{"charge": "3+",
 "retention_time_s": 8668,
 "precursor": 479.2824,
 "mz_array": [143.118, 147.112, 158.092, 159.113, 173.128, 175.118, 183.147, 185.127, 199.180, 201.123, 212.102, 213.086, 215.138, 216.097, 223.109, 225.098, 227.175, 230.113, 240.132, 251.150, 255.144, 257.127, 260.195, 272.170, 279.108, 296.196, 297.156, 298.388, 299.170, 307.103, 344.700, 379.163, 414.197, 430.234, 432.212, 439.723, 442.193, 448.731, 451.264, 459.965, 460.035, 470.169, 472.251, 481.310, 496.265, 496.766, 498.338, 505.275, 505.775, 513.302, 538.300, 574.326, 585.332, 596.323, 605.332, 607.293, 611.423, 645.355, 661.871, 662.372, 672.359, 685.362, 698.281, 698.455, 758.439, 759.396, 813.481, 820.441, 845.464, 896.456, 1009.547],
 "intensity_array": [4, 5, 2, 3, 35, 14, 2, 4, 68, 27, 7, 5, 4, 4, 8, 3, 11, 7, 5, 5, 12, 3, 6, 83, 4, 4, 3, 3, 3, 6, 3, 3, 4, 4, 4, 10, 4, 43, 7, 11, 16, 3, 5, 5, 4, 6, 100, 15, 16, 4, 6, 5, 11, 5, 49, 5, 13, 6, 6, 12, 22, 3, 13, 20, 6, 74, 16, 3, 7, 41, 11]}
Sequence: IISIIHSSLAEPR, 99%
Modified residues: none
Elemental formula: C64H110N18O19
Monoisotopic mass: 1434.8195 Da
Precursor mass error: +4.1 ppm
Matched intensity: 62%
Bonds covered: 10 of 12
Order not shown by the fragments: S3-I4, A10-E11
Ion assignments: 272.170 is y2 | 759.396 is y7 | 199.180 is a2 | 605.332 is y11^2+ | 448.731 is y8^2+ | 896.456 is y8 | 173.128 is internal IS-28 | 201.123 is internal IS | 672.359 is y6 | 505.775 is y9^2+ M+1 | 505.275 is y9^2+ | 175.118 is y1 | 255.144 is y2-17 | 585.332 is y5 | 227.175 is b2 | 1009.547 is y9 | 439.723 is y8-18^2+ | 451.264 is internal SIIH | 661.871 is y12^2+ | 496.766 is y9-17^2+ | 596.323 is y11-18^2+ | 472.251 is y4 | 251.150 is internal IH | 496.265 is y9-18^2+ | 296.196 is b3-18 | 185.127 is internal LA | 225.098 is internal HS | 158.092 is y1-17

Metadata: The biological source of the sample is Homo sapiens. Sample details: strain: U2OS; material: whole cell lysate; method: SILAC (light vs heavy arginine), Q Exactive Top10 DDA. MS/MS fragmentation: HCD.